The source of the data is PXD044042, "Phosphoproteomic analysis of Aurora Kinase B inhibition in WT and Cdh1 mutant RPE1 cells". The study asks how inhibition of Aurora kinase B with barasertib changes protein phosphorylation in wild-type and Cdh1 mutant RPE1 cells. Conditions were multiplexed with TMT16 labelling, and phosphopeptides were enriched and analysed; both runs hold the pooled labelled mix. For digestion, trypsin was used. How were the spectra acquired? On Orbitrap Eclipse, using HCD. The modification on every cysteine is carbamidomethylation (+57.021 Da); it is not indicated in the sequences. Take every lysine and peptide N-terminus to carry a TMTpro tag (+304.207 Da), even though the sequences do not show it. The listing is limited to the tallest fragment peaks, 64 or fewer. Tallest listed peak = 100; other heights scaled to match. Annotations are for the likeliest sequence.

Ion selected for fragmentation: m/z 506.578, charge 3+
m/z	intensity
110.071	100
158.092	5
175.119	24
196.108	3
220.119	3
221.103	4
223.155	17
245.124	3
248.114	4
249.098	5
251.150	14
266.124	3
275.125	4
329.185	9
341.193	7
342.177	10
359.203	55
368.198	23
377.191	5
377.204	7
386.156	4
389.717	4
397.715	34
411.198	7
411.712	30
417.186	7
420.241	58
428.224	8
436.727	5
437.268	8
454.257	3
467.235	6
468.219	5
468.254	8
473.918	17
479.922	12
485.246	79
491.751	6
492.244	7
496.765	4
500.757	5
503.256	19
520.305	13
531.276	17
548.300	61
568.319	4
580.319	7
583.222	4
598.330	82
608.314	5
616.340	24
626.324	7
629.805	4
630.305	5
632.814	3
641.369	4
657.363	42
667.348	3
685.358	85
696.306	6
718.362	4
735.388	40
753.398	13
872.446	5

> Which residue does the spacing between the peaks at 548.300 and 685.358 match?
Gap 137.058: histidine (H), residue mass 137.059.

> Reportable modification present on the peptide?
Yes, this peptide carries phosphorylation on S7.

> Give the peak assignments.
175.119 y1
359.203 y3
583.222 y5
696.306 y6
417.186 y7++
420.241 b1
548.300 b2
685.358 b3
411.712 b4++
468.254 b5++
496.765 b6++
158.092 y1-NH3
245.124 y2-NH3
341.193 y3-H2O
342.177 y3-NH3
428.224 y4-H3PO4
485.246 y5-H3PO4
598.330 y6-H3PO4
735.388 y7-H3PO4
368.198 y7-H3PO4++
872.446 y8-H3PO4
436.727 y8-H3PO4++
500.757 y9-H3PO4++
531.276 b2-NH3
667.348 b3-H2O
520.305 a2
657.363 a3
473.918 p-H3PO4+++
223.155 int HL-CO
251.150 int HL
266.124 int QH
275.125 int HH
110.071 immonium H

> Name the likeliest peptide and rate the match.
#1 DQHHLGS(+79.97)PSR, high

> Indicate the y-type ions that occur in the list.
y1, y3, y5, y6 and y7.

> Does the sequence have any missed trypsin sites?
There are none.

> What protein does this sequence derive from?
Bromodomain-containing protein 9 (BRD9, Q9H8M2), residues 560 to 569.